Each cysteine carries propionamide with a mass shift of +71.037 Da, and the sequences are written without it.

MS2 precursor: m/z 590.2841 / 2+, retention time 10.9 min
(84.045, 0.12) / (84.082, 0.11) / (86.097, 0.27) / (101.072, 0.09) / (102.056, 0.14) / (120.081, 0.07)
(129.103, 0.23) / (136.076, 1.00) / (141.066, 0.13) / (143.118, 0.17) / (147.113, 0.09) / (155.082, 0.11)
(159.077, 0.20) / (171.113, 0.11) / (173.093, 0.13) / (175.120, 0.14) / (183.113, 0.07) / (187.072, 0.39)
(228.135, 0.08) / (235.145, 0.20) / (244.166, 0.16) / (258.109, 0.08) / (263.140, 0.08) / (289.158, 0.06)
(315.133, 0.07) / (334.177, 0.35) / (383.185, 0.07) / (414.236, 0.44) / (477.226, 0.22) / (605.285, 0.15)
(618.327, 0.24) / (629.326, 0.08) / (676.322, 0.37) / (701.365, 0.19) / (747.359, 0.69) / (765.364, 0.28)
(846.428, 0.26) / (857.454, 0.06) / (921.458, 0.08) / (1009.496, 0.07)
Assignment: TM[+15.9949]AIAAQGACR, leaning, 70%; or TAM[+15.9949]IAAQGACR, doubtful, 30%
Fragment annotation (top candidate):
mz,ion
84.045,imm. Q-NH3
86.097,imm. L/I
101.072,imm. Q
175.120,y1
477.226,y4
605.285,y5
676.322,y6
747.359,y7

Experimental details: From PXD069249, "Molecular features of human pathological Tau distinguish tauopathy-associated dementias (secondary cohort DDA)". The sample was taken from Homo sapiens. Experimental condition: material: brain tissue, Brodmann area 39; extract: sarkosyl-insoluble fraction; clinical group: progressive supranuclear palsy. Cleavage enzyme: trypsin. Fragmentation by HCD; spectra measured on Q Exactive HF.